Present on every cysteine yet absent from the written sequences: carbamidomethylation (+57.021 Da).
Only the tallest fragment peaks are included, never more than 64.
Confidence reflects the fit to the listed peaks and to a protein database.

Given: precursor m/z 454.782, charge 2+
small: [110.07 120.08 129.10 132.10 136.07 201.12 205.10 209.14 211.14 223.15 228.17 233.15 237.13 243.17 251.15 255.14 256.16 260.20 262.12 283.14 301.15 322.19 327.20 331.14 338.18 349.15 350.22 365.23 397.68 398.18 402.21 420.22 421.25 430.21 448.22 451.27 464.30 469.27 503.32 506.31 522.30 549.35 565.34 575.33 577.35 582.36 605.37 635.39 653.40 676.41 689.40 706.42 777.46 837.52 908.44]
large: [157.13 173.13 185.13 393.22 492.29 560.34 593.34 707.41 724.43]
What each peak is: y1 +L 132.10 | y2 +T 233.15 | y4 +HV 469.27 | y5 +L 582.36 | y6 +A 653.40 | y7 +A 724.43 | y8 +L 837.52 | b2 +AL 185.13 | b3 +A 256.16 | b4 +A 327.20 | b6 +LH 577.35 | b7 +V 676.41 | b8 +T 777.46 | y4-18 451.27 | y6-18 635.39 | y7-18 706.42 | a2 157.13 | a3 228.17 | a6 549.35 | int ALH 322.19 | int HVT 338.18 | int LHV 350.22 | int AALH 393.22 | int ALHV 421.25 | imm H 110.07
Possible peptides:
1) ALAALHVTL (very high)
Calculated mass: 907.5491 Da | Share of listed intensity explained: 48% | Source protein: Zinc transporter ZIP1 (SLC39A1, Q9NY26) | Protein positions: 99-107 | Neutral mass: 907.549 Da | Stretches of unproven order: none

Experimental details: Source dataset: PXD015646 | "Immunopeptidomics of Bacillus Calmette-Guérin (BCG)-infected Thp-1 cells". The study looks for mycobacterial peptides presented by HLA molecules on THP-1 macrophages infected with BCG, to find new tuberculosis vaccine antigens. HLA class I (W6/32) peptides were eluted from infected cells under several conditions (live or heat-killed BCG, with or without IFN-gamma plus anti-IL10, harvested at 1 or 7 days). Each sample was split into two HPLC fraction pools. The sample: organism: Homo sapiens infected with Mycobacterium bovis BCG; strain: THP-1; material: macrophage-like cells (PMA-differentiated); treatment: infection with BCG-GFP; extract: HLA class I-bound peptides (W6/32 immunoprecipitation); fraction: pooled odd HPLC fractions. Protease treatment was omitted before the peptides were measured. The measurements were made on Orbitrap Fusion Lumos.